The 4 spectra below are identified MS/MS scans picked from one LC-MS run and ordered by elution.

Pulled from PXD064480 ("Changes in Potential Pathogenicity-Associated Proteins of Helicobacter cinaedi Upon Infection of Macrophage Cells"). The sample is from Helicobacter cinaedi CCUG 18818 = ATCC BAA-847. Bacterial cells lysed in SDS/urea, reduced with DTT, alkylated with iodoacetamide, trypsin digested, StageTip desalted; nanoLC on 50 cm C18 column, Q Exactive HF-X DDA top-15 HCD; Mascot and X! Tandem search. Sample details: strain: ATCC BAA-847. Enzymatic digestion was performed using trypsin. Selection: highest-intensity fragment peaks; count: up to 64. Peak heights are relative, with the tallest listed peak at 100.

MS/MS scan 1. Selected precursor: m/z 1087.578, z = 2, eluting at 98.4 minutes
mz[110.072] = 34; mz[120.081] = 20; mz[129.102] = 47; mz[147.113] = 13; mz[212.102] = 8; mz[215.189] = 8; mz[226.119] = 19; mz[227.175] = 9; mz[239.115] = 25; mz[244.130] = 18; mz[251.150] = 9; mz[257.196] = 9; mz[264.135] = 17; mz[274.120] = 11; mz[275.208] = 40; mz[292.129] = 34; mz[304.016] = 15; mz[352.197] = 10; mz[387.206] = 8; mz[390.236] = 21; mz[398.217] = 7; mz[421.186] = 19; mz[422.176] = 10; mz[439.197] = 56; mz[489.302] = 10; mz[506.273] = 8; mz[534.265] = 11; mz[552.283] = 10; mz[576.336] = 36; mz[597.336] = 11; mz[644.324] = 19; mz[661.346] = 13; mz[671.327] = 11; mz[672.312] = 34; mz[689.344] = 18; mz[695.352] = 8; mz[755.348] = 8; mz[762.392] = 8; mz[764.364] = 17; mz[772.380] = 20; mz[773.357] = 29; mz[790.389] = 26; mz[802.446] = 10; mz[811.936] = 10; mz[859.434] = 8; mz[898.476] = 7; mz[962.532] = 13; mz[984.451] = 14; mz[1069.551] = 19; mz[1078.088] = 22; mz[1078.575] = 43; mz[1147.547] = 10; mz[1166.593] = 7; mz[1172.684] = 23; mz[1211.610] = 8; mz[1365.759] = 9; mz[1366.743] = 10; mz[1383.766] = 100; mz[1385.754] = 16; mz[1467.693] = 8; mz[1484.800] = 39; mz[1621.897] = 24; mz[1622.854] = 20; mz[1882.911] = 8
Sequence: QYFIHTPNPIC(cam)IISVDKK via the M+1 peak [confident, 99%]
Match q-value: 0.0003
Species: Helicobacter cinaedi
Measured neutral mass: 2173.141 Da (M+1 peak)
Ions assigned:
mz[110.072] = 34 <H immonium>; mz[120.081] = 20 <F immonium>; mz[129.102] = 47 <y1-H2O>; mz[147.113] = 13 <y1>; mz[212.102] = 8 <int(PN)>; mz[215.189] = 8 <unassigned>; mz[226.119] = 19 <unassigned>; mz[227.175] = 9 <int(II)>; mz[239.115] = 25 <int(HT)>; mz[244.130] = 18 <int(DK)>; mz[251.150] = 9 <int(IH)>; mz[257.196] = 9 <y2-H2O>; mz[264.135] = 17 <a2>; mz[274.120] = 11 <b2-H2O>; mz[275.208] = 40 <y2>; mz[292.129] = 34 <b2>; mz[304.016] = 15 <unassigned>; mz[352.197] = 10 <int(IHT)>; mz[387.206] = 8 <int(IC(cam)I)>; mz[390.236] = 21 <y3>; mz[398.217] = 7 <int(FIH)>; mz[421.186] = 19 <b3-H2O>; mz[422.176] = 10 <b3-NH3>; mz[439.197] = 56 <b3>; mz[489.302] = 10 <y4>; mz[506.273] = 8 <unassigned>; mz[534.265] = 11 <b4-H2O>; mz[552.283] = 10 <b4>; mz[576.336] = 36 <y5>; mz[597.336] = 11 <unassigned>; mz[644.324] = 19 <unassigned>; mz[661.346] = 13 <a5>; mz[671.327] = 11 <b5-H2O>; mz[672.312] = 34 <b5-NH3>; mz[689.344] = 18 <b5>; mz[695.352] = 8 <int(PNPIC(cam)I)>; mz[755.348] = 8 <unassigned>; mz[762.392] = 8 <a6>; mz[764.364] = 17 <unassigned>; mz[772.380] = 20 <b6-H2O>; mz[773.357] = 29 <b6-NH3>; mz[790.389] = 26 <b6>; mz[802.446] = 10 <unassigned>; mz[811.936] = 10 <unassigned>; mz[859.434] = 8 <unassigned>; mz[898.476] = 7 <unassigned>; mz[962.532] = 13 <y8>; mz[984.451] = 14 <b8-NH3>; mz[1069.551] = 19 <unassigned>; mz[1078.088] = 22 <unassigned>; mz[1078.575] = 43 <precursor-NH3²⁺>; mz[1147.547] = 10 <unassigned>; mz[1166.593] = 7 <unassigned>; mz[1172.684] = 23 <y10>; mz[1211.610] = 8 <b10>; mz[1365.759] = 9 <y12-H2O>; mz[1366.743] = 10 <y12-NH3>; mz[1383.766] = 100 <y12>; mz[1385.754] = 16 <unassigned>; mz[1467.693] = 8 <b12-NH3>; mz[1484.800] = 39 <y13>; mz[1621.897] = 24 <unassigned>; mz[1622.854] = 20 <unassigned>; mz[1882.911] = 8 <unassigned>

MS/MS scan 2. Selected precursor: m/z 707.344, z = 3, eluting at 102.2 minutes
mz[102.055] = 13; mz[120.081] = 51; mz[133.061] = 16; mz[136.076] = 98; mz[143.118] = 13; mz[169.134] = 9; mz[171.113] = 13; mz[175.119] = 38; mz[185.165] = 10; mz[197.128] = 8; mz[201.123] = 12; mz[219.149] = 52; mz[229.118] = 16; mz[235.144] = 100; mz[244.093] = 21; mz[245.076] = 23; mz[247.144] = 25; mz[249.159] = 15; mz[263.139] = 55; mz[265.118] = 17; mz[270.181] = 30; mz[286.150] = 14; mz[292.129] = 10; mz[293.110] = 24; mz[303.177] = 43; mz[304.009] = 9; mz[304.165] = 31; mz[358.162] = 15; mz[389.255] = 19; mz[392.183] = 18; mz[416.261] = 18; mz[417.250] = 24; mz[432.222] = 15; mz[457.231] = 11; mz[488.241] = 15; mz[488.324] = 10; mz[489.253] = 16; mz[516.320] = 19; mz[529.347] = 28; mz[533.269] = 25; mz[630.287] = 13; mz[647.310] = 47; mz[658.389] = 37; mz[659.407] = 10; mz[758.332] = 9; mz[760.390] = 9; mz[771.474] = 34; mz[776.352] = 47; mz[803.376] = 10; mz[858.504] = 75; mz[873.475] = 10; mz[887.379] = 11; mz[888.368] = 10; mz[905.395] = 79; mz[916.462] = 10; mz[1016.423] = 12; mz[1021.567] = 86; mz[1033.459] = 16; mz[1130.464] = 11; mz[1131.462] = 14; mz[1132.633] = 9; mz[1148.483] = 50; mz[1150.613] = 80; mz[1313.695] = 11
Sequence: FVGLVIDEVN(deam)QEENTEQR [confident, 99%]
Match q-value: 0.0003
Species: Helicobacter cinaedi
Measured neutral mass: 2119.010 Da
Ions assigned:
mz[102.055] = 13 <E immonium>; mz[120.081] = 51 <F immonium>; mz[133.061] = 16 <unassigned>; mz[136.076] = 98 <unassigned>; mz[143.118] = 13 <unassigned>; mz[169.134] = 9 <unassigned>; mz[171.113] = 13 <unassigned>; mz[175.119] = 38 <y1>; mz[185.165] = 10 <unassigned>; mz[197.128] = 8 <unassigned>; mz[201.123] = 12 <unassigned>; mz[219.149] = 52 <a2>; mz[229.118] = 16 <unassigned>; mz[235.144] = 100 <unassigned>; mz[244.093] = 21 <unassigned>; mz[245.076] = 23 <unassigned>; mz[247.144] = 25 <b2>; mz[249.159] = 15 <unassigned>; mz[263.139] = 55 <unassigned>; mz[265.118] = 17 <unassigned>; mz[270.181] = 30 <int(VGL)>; mz[286.150] = 14 <unassigned>; mz[292.129] = 10 <unassigned>; mz[293.110] = 24 <unassigned>; mz[303.177] = 43 <y2>; mz[304.009] = 9 <unassigned>; mz[304.165] = 31 <b3>; mz[358.162] = 15 <int(IDE)>; mz[389.255] = 19 <a4>; mz[392.183] = 18 <unassigned>; mz[416.261] = 18 <unassigned>; mz[417.250] = 24 <b4>; mz[432.222] = 15 <y3>; mz[457.231] = 11 <int(VIDE)>; mz[488.241] = 15 <unassigned>; mz[488.324] = 10 <a5>; mz[489.253] = 16 <unassigned>; mz[516.320] = 19 <b5>; mz[529.347] = 28 <unassigned>; mz[533.269] = 25 <y4>; mz[630.287] = 13 <y5-NH3>; mz[647.310] = 47 <y5>; mz[658.389] = 37 <unassigned>; mz[659.407] = 10 <unassigned>; mz[758.332] = 9 <unassigned>; mz[760.390] = 9 <unassigned>; mz[771.474] = 34 <unassigned>; mz[776.352] = 47 <y6>; mz[803.376] = 10 <unassigned>; mz[858.504] = 75 <unassigned>; mz[873.475] = 10 <b8>; mz[887.379] = 11 <y7-H2O>; mz[888.368] = 10 <y7-NH3>; mz[905.395] = 79 <y7>; mz[916.462] = 10 <unassigned>; mz[1016.423] = 12 <y8-NH3>; mz[1021.567] = 86 <unassigned>; mz[1033.459] = 16 <y8>; mz[1130.464] = 11 <y9-H2O>; mz[1131.462] = 14 <y9-NH3>; mz[1132.633] = 9 <unassigned>; mz[1148.483] = 50 <y9>; mz[1150.613] = 80 <unassigned>; mz[1313.695] = 11 <unassigned>

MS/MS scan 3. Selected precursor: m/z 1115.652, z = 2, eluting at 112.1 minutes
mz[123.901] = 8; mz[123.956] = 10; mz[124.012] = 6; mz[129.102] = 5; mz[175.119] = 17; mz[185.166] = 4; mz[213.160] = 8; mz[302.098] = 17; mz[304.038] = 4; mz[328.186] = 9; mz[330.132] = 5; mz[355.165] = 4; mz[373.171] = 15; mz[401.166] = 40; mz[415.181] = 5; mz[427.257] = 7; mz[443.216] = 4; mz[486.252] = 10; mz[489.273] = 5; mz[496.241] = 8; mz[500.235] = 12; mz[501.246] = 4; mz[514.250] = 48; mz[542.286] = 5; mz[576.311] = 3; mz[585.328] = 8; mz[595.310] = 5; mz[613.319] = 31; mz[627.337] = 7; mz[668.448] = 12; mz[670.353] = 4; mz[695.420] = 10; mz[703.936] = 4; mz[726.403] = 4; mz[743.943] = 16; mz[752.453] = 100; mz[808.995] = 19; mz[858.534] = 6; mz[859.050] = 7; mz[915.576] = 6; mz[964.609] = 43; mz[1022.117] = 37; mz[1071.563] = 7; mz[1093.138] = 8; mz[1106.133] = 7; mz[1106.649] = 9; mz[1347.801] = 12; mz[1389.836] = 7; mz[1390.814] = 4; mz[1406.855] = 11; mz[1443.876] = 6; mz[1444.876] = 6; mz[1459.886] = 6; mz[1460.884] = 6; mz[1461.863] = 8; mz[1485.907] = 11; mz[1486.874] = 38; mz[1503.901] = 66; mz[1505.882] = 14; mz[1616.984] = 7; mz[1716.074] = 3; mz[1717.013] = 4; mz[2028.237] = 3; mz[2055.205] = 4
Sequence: ADDVIVLPPPTTVSRPIIGIR via the M+1 peak [fairly confident, 90%]
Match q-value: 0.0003
Measured neutral mass: 2229.289 Da (M+1 peak)
Ions assigned:
mz[123.901] = 8 <unassigned>; mz[123.956] = 10 <unassigned>; mz[124.012] = 6 <unassigned>; mz[129.102] = 5 <unassigned>; mz[175.119] = 17 <y1>; mz[185.166] = 4 <int(VI-CO)>; mz[213.160] = 8 <int(VI)>; mz[302.098] = 17 <b3>; mz[304.038] = 4 <unassigned>; mz[328.186] = 9 <int(DVI)>; mz[330.132] = 5 <int(DDV)>; mz[355.165] = 4 <unassigned>; mz[373.171] = 15 <a4>; mz[401.166] = 40 <b4>; mz[415.181] = 5 <unassigned>; mz[427.257] = 7 <int(DVIV)>; mz[443.216] = 4 <int(DDVI)>; mz[486.252] = 10 <unassigned>; mz[489.273] = 5 <unassigned>; mz[496.241] = 8 <b5-H2O>; mz[500.235] = 12 <unassigned>; mz[501.246] = 4 <unassigned>; mz[514.250] = 48 <b5>; mz[542.286] = 5 <unassigned>; mz[576.311] = 3 <unassigned>; mz[585.328] = 8 <a6>; mz[595.310] = 5 <b6-H2O>; mz[613.319] = 31 <b6>; mz[627.337] = 7 <unassigned>; mz[668.448] = 12 <y6>; mz[670.353] = 4 <unassigned>; mz[695.420] = 10 <y13-NH3²⁺>; mz[703.936] = 4 <unassigned>; mz[726.403] = 4 <b7>; mz[743.943] = 16 <y14-NH3²⁺>; mz[752.453] = 100 <y14²⁺>; mz[808.995] = 19 <y15²⁺>; mz[858.534] = 6 <y16²⁺>; mz[859.050] = 7 <unassigned>; mz[915.576] = 6 <unassigned>; mz[964.609] = 43 <y18²⁺>; mz[1022.117] = 37 <y19²⁺>; mz[1071.563] = 7 <unassigned>; mz[1093.138] = 8 <unassigned>; mz[1106.133] = 7 <unassigned>; mz[1106.649] = 9 <precursor-NH3²⁺>; mz[1347.801] = 12 <unassigned>; mz[1389.836] = 7 <y13-NH3>; mz[1390.814] = 4 <unassigned>; mz[1406.855] = 11 <y13>; mz[1443.876] = 6 <unassigned>; mz[1444.876] = 6 <unassigned>; mz[1459.886] = 6 <unassigned>; mz[1460.884] = 6 <unassigned>; mz[1461.863] = 8 <unassigned>; mz[1485.907] = 11 <unassigned>; mz[1486.874] = 38 <y14-NH3>; mz[1503.901] = 66 <y14>; mz[1505.882] = 14 <unassigned>; mz[1616.984] = 7 <y15>; mz[1716.074] = 3 <unassigned>; mz[1717.013] = 4 <unassigned>; mz[2028.237] = 3 <unassigned>; mz[2055.205] = 4 <b20>

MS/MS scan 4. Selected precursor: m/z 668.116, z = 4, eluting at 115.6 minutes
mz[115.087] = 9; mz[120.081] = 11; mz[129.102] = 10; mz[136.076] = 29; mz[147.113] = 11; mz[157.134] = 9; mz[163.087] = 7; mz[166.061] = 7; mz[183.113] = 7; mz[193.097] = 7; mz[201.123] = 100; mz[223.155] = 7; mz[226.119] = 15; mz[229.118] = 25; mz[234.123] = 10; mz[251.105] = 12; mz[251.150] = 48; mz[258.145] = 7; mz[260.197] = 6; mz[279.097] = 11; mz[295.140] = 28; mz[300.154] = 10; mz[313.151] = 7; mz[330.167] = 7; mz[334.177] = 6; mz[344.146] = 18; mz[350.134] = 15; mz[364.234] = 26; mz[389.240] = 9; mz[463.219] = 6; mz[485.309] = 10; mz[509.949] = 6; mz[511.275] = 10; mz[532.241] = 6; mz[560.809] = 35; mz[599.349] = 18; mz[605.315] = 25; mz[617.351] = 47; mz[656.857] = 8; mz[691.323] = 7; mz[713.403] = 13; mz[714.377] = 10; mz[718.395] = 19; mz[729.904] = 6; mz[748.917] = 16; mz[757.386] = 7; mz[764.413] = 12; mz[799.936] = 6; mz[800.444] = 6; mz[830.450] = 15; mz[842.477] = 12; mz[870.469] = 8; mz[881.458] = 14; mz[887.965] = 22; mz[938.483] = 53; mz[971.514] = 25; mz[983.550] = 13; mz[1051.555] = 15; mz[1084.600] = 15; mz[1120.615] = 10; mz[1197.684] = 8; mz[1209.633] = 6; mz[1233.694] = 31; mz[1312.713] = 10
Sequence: LHLITDGRDVLPQSALGYLSEIEK via the M+2 peak [confident, 99%]
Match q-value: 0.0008
Species: Helicobacter cinaedi
Measured neutral mass: 2668.435 Da (M+2 peak)
Ions assigned:
mz[115.087] = 9 <unassigned>; mz[120.081] = 11 <unassigned>; mz[129.102] = 10 <y1-H2O>; mz[136.076] = 29 <Y immonium>; mz[147.113] = 11 <y1>; mz[157.134] = 9 <unassigned>; mz[163.087] = 7 <unassigned>; mz[166.061] = 7 <unassigned>; mz[183.113] = 7 <int(LS-H2O)>; mz[193.097] = 7 <unassigned>; mz[201.123] = 100 <int(LS)>; mz[223.155] = 7 <a2>; mz[226.119] = 15 <int(PQ)>; mz[229.118] = 25 <unassigned>; mz[234.123] = 10 <unassigned>; mz[251.105] = 12 <unassigned>; mz[251.150] = 48 <b2>; mz[258.145] = 7 <y2-H2O>; mz[260.197] = 6 <unassigned>; mz[279.097] = 11 <unassigned>; mz[295.140] = 28 <int(PQS-H2O)>; mz[300.154] = 10 <unassigned>; mz[313.151] = 7 <int(PQS)>; mz[330.167] = 7 <int(ITD)>; mz[334.177] = 6 <int(LGY)>; mz[344.146] = 18 <unassigned>; mz[350.134] = 15 <unassigned>; mz[364.234] = 26 <b3>; mz[389.240] = 9 <y3>; mz[463.219] = 6 <unassigned>; mz[485.309] = 10 <unassigned>; mz[509.949] = 6 <unassigned>; mz[511.275] = 10 <b9²⁺>; mz[532.241] = 6 <unassigned>; mz[560.809] = 35 <b10²⁺>; mz[599.349] = 18 <unassigned>; mz[605.315] = 25 <y5>; mz[617.351] = 47 <b11²⁺>; mz[656.857] = 8 <unassigned>; mz[691.323] = 7 <unassigned>; mz[713.403] = 13 <unassigned>; mz[714.377] = 10 <unassigned>; mz[718.395] = 19 <y6>; mz[729.904] = 6 <b13²⁺>; mz[748.917] = 16 <unassigned>; mz[757.386] = 7 <unassigned>; mz[764.413] = 12 <b14-H2O²⁺>; mz[799.936] = 6 <b15-H2O²⁺>; mz[800.444] = 6 <b15-H2O²⁺ iso1>; mz[830.450] = 15 <unassigned>; mz[842.477] = 12 <unassigned>; mz[870.469] = 8 <unassigned>; mz[881.458] = 14 <y7>; mz[887.965] = 22 <unassigned>; mz[938.483] = 53 <y8>; mz[971.514] = 25 <unassigned>; mz[983.550] = 13 <unassigned>; mz[1051.555] = 15 <y9>; mz[1084.600] = 15 <unassigned>; mz[1120.615] = 10 <b10>; mz[1197.684] = 8 <unassigned>; mz[1209.633] = 6 <y11>; mz[1233.694] = 31 <b11>; mz[1312.713] = 10 <unassigned>